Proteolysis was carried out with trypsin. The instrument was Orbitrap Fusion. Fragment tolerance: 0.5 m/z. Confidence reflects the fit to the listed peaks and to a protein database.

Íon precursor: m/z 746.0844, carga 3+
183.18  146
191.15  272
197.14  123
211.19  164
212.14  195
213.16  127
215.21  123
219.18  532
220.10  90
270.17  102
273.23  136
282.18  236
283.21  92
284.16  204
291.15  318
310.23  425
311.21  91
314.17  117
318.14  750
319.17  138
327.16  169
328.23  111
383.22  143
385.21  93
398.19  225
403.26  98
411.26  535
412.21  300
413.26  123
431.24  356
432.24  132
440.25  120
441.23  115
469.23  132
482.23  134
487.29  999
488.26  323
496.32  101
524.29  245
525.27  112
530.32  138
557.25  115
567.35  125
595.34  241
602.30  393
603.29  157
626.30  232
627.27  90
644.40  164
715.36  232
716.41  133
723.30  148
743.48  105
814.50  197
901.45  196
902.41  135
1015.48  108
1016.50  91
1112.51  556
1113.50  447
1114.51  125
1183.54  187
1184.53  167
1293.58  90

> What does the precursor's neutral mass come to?
2235.231 Da, which is the difference m/z − 1.00728 multiplied by 3.

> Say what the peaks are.
291.15 = y3 +SGK, 487.29 = y5 +PV, 602.30 = y6 +D, 715.36 = y7 +I, 901.45 = y8 +W, 1015.48 = y9 +N, 1112.51 = y10 +P, 557.25 = y10(2+), 1183.54 = y11 +A, 219.18 = b2 +AF, 318.14 = b3 +V, 431.24 = b4 +L, 530.32 = b5 +V, 469.23 = y5-H2O, 191.15 = a2, 403.26 = a4, 432.24 = b4 13C, 488.26 = y5 13C, 603.29 = y6 13C, 716.41 = y7 13C, 902.41 = y8 13C, 1113.50 = y10 13C, 1184.53 = y11 13C

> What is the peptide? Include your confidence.
AFVLVPLAEIAPNWIDPVSGK
Estimated probability: 0.99

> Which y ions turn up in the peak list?
y3, y5, y6, y7, y8, y9, y10 and y11.

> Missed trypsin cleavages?
No site was missed.